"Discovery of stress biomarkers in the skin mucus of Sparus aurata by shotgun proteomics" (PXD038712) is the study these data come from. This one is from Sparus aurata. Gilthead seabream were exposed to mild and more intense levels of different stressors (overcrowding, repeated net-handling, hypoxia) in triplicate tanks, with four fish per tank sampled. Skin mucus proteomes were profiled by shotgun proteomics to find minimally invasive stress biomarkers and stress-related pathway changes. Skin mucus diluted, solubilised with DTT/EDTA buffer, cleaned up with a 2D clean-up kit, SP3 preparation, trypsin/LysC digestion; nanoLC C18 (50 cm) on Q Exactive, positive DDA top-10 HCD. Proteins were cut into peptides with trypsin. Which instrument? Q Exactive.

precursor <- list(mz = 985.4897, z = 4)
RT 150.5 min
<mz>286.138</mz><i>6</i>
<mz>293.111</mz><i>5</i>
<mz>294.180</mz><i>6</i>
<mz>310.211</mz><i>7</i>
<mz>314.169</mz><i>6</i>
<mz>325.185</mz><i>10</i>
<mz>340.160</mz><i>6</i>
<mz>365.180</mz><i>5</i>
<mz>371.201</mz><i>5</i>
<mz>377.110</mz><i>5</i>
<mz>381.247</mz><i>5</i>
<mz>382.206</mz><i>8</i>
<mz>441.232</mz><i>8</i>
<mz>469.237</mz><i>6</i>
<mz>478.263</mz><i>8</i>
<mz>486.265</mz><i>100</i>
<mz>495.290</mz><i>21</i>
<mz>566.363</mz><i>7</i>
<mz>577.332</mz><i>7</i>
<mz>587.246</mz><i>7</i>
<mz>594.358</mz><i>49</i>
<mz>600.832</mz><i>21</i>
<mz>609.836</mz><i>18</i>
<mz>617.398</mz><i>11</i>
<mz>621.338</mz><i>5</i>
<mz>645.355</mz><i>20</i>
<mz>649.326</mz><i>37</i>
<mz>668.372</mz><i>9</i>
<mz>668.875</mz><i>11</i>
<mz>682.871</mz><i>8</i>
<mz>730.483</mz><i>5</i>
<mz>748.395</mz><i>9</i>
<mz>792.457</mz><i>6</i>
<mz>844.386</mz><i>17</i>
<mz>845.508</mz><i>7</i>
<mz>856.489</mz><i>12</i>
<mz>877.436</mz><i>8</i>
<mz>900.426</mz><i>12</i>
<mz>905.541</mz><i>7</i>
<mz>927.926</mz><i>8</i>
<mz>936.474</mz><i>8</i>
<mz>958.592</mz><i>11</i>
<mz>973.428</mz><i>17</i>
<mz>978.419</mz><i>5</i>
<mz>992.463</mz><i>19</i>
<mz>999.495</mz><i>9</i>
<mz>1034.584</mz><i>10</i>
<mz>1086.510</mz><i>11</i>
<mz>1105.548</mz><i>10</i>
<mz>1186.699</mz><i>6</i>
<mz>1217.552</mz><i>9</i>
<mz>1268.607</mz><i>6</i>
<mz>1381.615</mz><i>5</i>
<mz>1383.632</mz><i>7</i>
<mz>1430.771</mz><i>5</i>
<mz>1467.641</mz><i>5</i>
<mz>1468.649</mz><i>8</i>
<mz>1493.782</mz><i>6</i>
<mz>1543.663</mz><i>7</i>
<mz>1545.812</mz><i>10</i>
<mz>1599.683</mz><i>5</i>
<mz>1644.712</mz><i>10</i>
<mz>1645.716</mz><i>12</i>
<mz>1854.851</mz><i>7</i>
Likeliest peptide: NPLGLVPTLETTAGEVIYESPITC(cam)DYLDEVYPQNK, 99%
PTMs: carbamidomethylation on C24
Molecular formula: C176H272N40O60S
Calculated mass: 3937.9183 Da
Error: +2.9 ppm
Share of listed intensity explained: 61%
Cleavages seen: 19 of 34
From protein: Glutathione S-transferase omega (GSTO1, A0A671WJM6)
Residues: 65-99
Observed mass: 3937.930 Da
Peaks accounted for:
<mz>286.138</mz><i>6</i> (internal-GEV)
<mz>293.111</mz><i>5</i> (internal-YE)
<mz>294.180</mz><i>6</i> (n/a)
<mz>310.211</mz><i>7</i> (internal-LVP)
<mz>314.169</mz><i>6</i> (n/a)
<mz>325.185</mz><i>10</i> (b(3))
<mz>340.160</mz><i>6</i> (internal-PQN)
<mz>365.180</mz><i>5</i> (b(4)-17)
<mz>371.201</mz><i>5</i> (y(3)-18)
<mz>377.110</mz><i>5</i> (internal-TC(cam)D)
<mz>381.247</mz><i>5</i> (internal-PLGL)
<mz>382.206</mz><i>8</i> (b(4))
<mz>441.232</mz><i>8</i> (internal-PTLE)
<mz>469.237</mz><i>6</i> (y(4)-17)
<mz>478.263</mz><i>8</i> (b(5)-17)
<mz>486.265</mz><i>100</i> (y(4))
<mz>495.290</mz><i>21</i> (b(5))
<mz>566.363</mz><i>7</i> (a(6))
<mz>577.332</mz><i>7</i> (b(6)-17)
<mz>587.246</mz><i>7</i> (internal-PITC(cam)D)
<mz>594.358</mz><i>49</i> (b(6))
<mz>600.832</mz><i>21</i> (n/a)
<mz>609.836</mz><i>18</i> (n/a)
<mz>617.398</mz><i>11</i> (n/a)
<mz>621.338</mz><i>5</i> (n/a)
<mz>645.355</mz><i>20</i> (n/a)
<mz>649.326</mz><i>37</i> (y(5))
<mz>668.372</mz><i>9</i> (n/a)
<mz>668.875</mz><i>11</i> (n/a)
<mz>682.871</mz><i>8</i> (n/a)
<mz>730.483</mz><i>5</i> (n/a)
<mz>748.395</mz><i>9</i> (y(6))
<mz>792.457</mz><i>6</i> (b(8))
<mz>844.386</mz><i>17</i> (n/a)
<mz>845.508</mz><i>7</i> (n/a)
<mz>856.489</mz><i>12</i> (n/a)
<mz>877.436</mz><i>8</i> (y(7))
<mz>900.426</mz><i>12</i> (n/a)
<mz>905.541</mz><i>7</i> (b(9))
<mz>927.926</mz><i>8</i> (y(15)^2)
<mz>936.474</mz><i>8</i> (n/a)
<mz>958.592</mz><i>11</i> (n/a)
<mz>973.428</mz><i>17</i> (n/a)
<mz>978.419</mz><i>5</i> (n/a)
<mz>992.463</mz><i>19</i> (y(8))
<mz>999.495</mz><i>9</i> (n/a)
<mz>1034.584</mz><i>10</i> (b(10))
<mz>1086.510</mz><i>11</i> (n/a)
<mz>1105.548</mz><i>10</i> (y(9))
<mz>1186.699</mz><i>6</i> (n/a)
<mz>1217.552</mz><i>9</i> (n/a)
<mz>1268.607</mz><i>6</i> (y(10))
<mz>1381.615</mz><i>5</i> (n/a)
<mz>1383.632</mz><i>7</i> (y(11))
<mz>1430.771</mz><i>5</i> (n/a)
<mz>1467.641</mz><i>5</i> (n/a)
<mz>1468.649</mz><i>8</i> (n/a)
<mz>1493.782</mz><i>6</i> (b(15))
<mz>1543.663</mz><i>7</i> (y(12))
<mz>1545.812</mz><i>10</i> (n/a)
<mz>1599.683</mz><i>5</i> (n/a)
<mz>1644.712</mz><i>10</i> (y(13))
<mz>1645.716</mz><i>12</i> (y(13)+i)
<mz>1854.851</mz><i>7</i> (y(15))